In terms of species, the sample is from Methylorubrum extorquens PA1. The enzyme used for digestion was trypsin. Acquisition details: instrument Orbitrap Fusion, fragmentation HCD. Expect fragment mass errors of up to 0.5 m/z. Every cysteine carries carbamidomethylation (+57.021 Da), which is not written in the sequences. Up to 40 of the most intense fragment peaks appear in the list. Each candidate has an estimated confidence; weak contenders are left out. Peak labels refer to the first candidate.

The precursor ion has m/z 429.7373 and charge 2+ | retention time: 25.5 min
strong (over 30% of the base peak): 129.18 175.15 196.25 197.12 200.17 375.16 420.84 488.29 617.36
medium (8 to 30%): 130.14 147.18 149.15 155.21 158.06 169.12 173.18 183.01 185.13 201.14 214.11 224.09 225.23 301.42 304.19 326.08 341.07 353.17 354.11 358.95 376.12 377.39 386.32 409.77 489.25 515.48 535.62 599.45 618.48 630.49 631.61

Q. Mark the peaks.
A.
- 175.15: y(1) +R
- 304.19: y(2) +E
- 375.16: y(3) +A
- 488.29: y(4) +I
- 617.36: y(5) +E
- 158.06: y(1)-NH3
- 224.09: b(2)-H2O
- 225.23: b(2)-NH3
- 353.17: b(3)-H2O
- 354.11: b(3)-NH3
- 214.11: a(2)
- 420.84: p-H2O^2
- 376.12: y(3) 13C
- 489.25: y(4) 13C
- 618.48: y(5) 13C

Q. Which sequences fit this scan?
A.
- QIEIAER, probability 99%

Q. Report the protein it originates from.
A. Argininosuccinate synthase (argG, A0A1S1P3R3), residues 111 to 117.

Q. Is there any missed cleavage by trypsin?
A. No missed sites.